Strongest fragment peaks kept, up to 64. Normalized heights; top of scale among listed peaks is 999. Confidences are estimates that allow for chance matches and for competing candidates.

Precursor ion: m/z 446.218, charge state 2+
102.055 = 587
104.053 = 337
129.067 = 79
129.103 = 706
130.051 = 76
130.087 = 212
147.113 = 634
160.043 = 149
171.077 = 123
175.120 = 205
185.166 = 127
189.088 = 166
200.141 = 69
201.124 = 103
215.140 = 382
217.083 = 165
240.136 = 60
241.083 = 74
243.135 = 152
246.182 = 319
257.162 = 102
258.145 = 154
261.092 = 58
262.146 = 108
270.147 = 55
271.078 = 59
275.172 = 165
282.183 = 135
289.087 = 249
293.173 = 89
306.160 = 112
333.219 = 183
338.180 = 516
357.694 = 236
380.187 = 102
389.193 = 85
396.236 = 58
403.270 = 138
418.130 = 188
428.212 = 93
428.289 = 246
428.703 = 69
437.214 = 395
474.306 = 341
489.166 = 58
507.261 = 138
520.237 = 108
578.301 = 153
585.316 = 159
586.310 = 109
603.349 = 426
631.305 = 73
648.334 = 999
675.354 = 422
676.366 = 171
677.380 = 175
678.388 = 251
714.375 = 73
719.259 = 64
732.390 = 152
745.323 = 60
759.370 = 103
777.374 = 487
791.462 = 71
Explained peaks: 147.113: y1 +K; 275.172: y2 +Q; 507.261: y4 +TM; 578.301: y5 +A; 675.354: y6 +P; 338.180: y6++; 217.083: b2 +TD; 745.323: b7; 129.103: y1-H2O; 130.087: y1-NH3; 257.162: y2-H2O; 258.145: y2-NH3; 189.088: a2; 437.214: prec-H2O++; 270.147: PAT internal; 104.053: M immonium
Assignment: TDPATMQK (99%)
PTMs: none | Intensity explained: 34% | Cleavages seen: 5 of 7 | From protein: Leucine-binding protein domain-containing protein (DVU_0810, Q72DW9) | Species: Nitratidesulfovibrio vulgaris

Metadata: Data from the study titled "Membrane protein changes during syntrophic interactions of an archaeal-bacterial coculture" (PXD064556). The study's record names Nitratidesulfovibrio vulgaris str. Hildenborough and Methanococcus maripaludis S2. Experimental condition: material: whole cells; medium: CCMA medium, anaerobic, 37 °C; time: stationary phase. The proteins were cleaved with trypsin. These are HCD spectra acquired on Orbitrap Exploris 480.